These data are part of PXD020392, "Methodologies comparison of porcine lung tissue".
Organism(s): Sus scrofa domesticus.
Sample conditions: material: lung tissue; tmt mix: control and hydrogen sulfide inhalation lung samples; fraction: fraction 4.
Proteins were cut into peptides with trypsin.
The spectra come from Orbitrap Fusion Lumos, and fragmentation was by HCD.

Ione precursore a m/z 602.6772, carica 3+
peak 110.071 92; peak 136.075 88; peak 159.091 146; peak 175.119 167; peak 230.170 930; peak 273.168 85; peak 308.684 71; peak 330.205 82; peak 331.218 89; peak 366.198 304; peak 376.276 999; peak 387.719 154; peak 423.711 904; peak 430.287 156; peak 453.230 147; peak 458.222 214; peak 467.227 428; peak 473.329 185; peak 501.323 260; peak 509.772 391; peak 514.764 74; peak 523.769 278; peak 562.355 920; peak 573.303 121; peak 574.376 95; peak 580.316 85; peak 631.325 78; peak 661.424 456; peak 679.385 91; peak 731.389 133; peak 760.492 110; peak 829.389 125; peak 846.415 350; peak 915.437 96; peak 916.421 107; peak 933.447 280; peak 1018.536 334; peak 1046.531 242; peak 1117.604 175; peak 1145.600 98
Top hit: [+229.1629]-RTEDDSLVVWK[+229.1629] - secure, 99%
Formula: C75[13C]8H134N18[15N]2O24; Calculated mass: 1805.0089 Da; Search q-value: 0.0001; Measured neutral mass: 1805.010 Da; Order taken from the database: R1-E3
Peak assignments: {"y1+": 376.276, "intact tag": 230.170, "y2+": 562.355, "b5++": 423.711, "y3+": 661.424, "b6++": 467.227, "b5+": 846.415, "a7+": 1018.536, "b4++": 366.198, "b6+": 933.447, "b7++": 523.769, "b7+": 1046.531, "b6-H2O++": 458.222, "a8+": 1117.604, "imm. W": 159.091, "b4+": 731.389, "b5-NH3+": 829.389, "b8++": 573.303, "y4+": 760.492, "b6-NH3+": 916.421, "b8+": 1145.600, "b6-H2O+": 915.437, "y3++": 331.218, "y2-NH3++": 273.168, "b7-H2O++": 514.764, "b3++": 308.684}